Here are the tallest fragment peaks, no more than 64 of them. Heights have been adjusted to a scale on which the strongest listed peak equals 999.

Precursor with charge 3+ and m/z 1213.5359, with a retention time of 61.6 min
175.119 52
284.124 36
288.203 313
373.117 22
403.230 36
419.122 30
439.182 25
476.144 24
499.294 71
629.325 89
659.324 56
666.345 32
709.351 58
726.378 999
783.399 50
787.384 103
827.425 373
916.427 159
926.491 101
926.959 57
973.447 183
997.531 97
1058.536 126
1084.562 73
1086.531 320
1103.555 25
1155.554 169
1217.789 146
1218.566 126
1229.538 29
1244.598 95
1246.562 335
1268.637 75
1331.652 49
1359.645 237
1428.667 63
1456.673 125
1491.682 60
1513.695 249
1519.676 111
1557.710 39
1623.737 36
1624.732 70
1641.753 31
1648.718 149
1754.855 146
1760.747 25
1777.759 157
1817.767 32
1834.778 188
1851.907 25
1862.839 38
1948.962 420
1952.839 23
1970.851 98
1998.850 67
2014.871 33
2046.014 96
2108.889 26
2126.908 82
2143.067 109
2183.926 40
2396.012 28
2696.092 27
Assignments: 726.38 is y6+, 827.43 is y7+, 1246.56 is b8+, 1086.53 is b7+, 288.20 is y2+, 1513.70 is y14+, 1359.65 is b9+, 1834.78 is b13+, 973.45 is b6+, 916.43 is b5+, 1777.76 is b12+, 1648.72 is b11+, 1058.54 is a7+, 1218.57 is a8+, 1456.67 is y13+, 1519.68 is b10+, 787.38 is b4+, 926.49 is y8+, 997.53 is y9+, 1244.60 is y11+, 629.33 is y5+, 1084.56 is y10+, 499.29 is b2+, 1624.73 is y15-NH3+, 1491.68 is a10+, 709.35 is y6-NH3+, 659.32 is b3+, 175.12 is y1+, 1331.65 is a9+, 403.23 is y3+, 1623.74 is y15-H2O+, 1817.77 is b13-NH3+, 1641.75 is y15+, 419.12 is int. C[+57.0215]EE, 1229.54 is b8-NH3+, 2696.09 is b21-NH3+, 2108.89 is b15-NH3+, 1760.75 is b12-NH3+, 439.18 is int. PPED, 476.14 is int. C[+57.0215]EEG, 373.12 is int. PDC[+57.0215]
Sequence: [+304.2071]-GHC[+57.0215]QEGLC[+57.0215]IC[+57.0215]EEGYQGPDC[+57.0215]SAVTPPEDLR
Probability correct: 0.99
Other candidates: n/a
PTMs: a TMTpro tag on the N-terminus, carbamidomethylation on C3, carbamidomethylation on C8, carbamidomethylation on C10 and carbamidomethylation on C19 | Formula: C143[13C]7H233N41[15N]2O54S4 | Cleavages seen: 25 of 28 | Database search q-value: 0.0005 | From protein: Tenascin-R (Tnr, Q05546) | Residues: 305-333 | Stretches of unproven order: G1-H2, P17-D18, P25-E26

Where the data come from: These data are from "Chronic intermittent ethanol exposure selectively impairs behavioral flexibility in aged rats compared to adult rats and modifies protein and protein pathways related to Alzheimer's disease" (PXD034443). Sample from Rattus norvegicus. The peptides result from digestion with trypsin. MS used: Q Exactive HF.